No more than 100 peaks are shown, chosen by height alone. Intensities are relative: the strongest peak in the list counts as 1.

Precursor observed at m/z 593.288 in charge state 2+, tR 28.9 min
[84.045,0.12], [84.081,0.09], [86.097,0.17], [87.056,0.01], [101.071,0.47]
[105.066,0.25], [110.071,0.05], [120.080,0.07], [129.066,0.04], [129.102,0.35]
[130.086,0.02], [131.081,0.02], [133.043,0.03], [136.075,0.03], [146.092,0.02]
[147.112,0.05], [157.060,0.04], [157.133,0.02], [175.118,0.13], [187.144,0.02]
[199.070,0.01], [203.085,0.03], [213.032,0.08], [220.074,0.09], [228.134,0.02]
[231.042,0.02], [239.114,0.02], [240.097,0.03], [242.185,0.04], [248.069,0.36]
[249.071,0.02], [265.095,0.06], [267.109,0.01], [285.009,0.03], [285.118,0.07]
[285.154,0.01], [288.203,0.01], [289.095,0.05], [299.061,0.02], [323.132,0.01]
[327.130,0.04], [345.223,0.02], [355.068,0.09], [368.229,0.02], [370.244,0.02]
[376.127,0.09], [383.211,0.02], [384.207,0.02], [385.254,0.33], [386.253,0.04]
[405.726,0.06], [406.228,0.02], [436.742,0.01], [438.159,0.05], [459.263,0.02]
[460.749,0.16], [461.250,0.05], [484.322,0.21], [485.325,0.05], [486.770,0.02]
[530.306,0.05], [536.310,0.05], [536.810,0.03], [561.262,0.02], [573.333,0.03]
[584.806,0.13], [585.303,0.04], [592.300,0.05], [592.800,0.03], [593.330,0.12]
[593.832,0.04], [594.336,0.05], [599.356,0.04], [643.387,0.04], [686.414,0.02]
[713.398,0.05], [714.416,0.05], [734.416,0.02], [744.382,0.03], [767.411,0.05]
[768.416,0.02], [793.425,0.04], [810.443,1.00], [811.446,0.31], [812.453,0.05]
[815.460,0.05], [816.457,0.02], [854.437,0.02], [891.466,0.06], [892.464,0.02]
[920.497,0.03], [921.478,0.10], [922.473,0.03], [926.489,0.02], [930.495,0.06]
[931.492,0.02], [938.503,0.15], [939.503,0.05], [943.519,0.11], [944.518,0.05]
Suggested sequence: SC[+57.0215]QPNDVPLR (high, 99%)
Monoisotopic mass: 1184.5608 Da
Explained intensity: 57%
Backbone bonds with an ion: 7 of 9
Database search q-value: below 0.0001
Order not fixed by the main ion series: S1-C2, N5-D6
Ions assigned:
810.443: y7
101.071: Q immonium
248.069: b2
385.254: y3
811.446: y7 isotope
484.322: y4
86.097: L/I immonium
460.749: y8-H2O++
938.503: y8
175.118: y1
84.045: Q-NH3 immonium
921.478: y8-NH3
376.127: b3
220.074: a2
405.726: y7++
939.503: y8 isotope
485.325: y4 isotope
812.453: y7 2nd isotope
289.095: C[+57.0215]Q internal
461.250: y8-H2O++ isotope
713.398: y6
327.130: PND internal
793.425: y7-NH3
133.043: C(cam) immonium
920.497: y8-H2O
368.229: y3-NH3
406.228: y7++ isotope
249.071: b2 isotope
87.056: N immonium
288.203: y2

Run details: The sample was taken from Nasonia vitripennis. Proteins were digested with trypsin. The spectra were recorded on Q Exactive HF.